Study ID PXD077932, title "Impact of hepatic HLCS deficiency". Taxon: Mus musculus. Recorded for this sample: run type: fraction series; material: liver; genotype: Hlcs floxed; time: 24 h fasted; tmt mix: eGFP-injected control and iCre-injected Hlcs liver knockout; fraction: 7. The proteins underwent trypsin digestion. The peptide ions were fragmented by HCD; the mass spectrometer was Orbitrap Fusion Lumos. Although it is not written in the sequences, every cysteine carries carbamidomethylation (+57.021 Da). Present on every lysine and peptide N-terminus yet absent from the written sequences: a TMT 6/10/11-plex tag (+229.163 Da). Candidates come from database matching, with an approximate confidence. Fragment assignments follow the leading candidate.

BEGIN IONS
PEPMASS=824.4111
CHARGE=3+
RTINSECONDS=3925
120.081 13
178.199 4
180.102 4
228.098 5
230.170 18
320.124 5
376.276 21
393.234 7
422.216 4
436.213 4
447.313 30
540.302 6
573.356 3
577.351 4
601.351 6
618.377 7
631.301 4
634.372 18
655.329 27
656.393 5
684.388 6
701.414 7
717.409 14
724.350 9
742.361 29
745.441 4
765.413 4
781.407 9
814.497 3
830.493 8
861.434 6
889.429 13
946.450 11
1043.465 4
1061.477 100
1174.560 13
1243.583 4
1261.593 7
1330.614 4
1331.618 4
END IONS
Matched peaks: y1 = 376.276; y2 = 447.313; y4 = 618.377; y5 = 781.407; b1 = 393.234; b2 = 540.302; b3 = 655.329; b4 = 742.361; b5 = 889.429; b6 = 946.450; b7 = 1061.477; b8 = 1174.560; b9 = 1261.593; y4-NH3 = 601.351; b4-H2O = 724.350; b7-H2O = 1043.465; b9-H2O = 1243.583; b10-H2O = 1330.614; a5 = 861.434; internal-FGD = 320.124; immonium F = 120.081; tag ion = 230.170; b10-H2O isotope = 1331.618
Likeliest peptide: YFDSFGDLSSASAIM(+31.99)GNAK
Match confidence: 90%
PTMs: dioxidation on M15; Theoretical neutral mass: 2470.2092 Da; Mass error: +0.9 ppm; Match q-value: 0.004; Neutral mass: 2470.211 Da